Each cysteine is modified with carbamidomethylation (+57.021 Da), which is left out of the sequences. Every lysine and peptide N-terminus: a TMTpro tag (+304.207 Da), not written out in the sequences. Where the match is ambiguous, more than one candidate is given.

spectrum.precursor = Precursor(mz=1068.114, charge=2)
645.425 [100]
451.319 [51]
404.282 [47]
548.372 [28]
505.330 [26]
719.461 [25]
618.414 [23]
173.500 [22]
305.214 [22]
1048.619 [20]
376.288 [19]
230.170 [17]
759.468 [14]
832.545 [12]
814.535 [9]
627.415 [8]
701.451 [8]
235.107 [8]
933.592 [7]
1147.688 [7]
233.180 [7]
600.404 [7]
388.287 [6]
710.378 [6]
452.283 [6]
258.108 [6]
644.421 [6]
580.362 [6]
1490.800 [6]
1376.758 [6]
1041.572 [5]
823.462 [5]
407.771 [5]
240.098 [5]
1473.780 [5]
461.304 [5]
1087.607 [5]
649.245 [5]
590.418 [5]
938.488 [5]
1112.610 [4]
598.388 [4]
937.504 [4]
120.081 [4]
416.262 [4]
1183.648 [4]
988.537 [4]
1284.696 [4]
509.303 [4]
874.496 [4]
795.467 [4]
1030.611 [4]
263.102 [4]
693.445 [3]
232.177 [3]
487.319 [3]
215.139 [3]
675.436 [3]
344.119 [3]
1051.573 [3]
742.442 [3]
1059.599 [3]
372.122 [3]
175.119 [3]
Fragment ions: 451.319 = y1+ +K, 548.372 = y2+ +P, 645.425 = y3+ +P, 759.468 = y4+ +N, 874.496 = y5+ +D, 988.537 = y6+ +N, 1087.607 = y7+ +V, 404.282 = b1+ +V, 505.330 = b2+ +T, 618.414 = b3+ +I, 719.461 = b4+ +T, 832.545 = b5+ +L, 933.592 = b6+ +T, 1048.619 = b7+ +D, 1147.688 = b8+ +V, 1376.758 = b10+ +ND, 1490.800 = b11+ +N, 627.415 = y3-H2O+, 742.442 = y4-NH3+, 487.319 = b2-H2O+, 600.404 = b3-H2O+, 701.451 = b4-H2O+, 814.535 = b5-H2O+, 1030.611 = b7-H2O+, 1473.780 = b11-NH3+, 376.288 = a1+, 590.418 = a3+, 1059.599 = prec-NH3++, 215.139 = internal-TI, 344.119 = internal-NDN, 305.214 = cleaved tag
ID: VTITLTDVNDNPPK - 0.99
Modified residues: only the fixed ones | Share of listed intensity explained: 73% | Bond coverage: 13 of 13 | Organism: Rattus norvegicus | Order not shown by the fragments: none

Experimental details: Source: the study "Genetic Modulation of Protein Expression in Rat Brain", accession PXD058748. The sample originates from Rattus norvegicus. The peptides come from proteins digested with trypsin. Peptides were fragmented with HCD and the spectra were recorded on Orbitrap Fusion.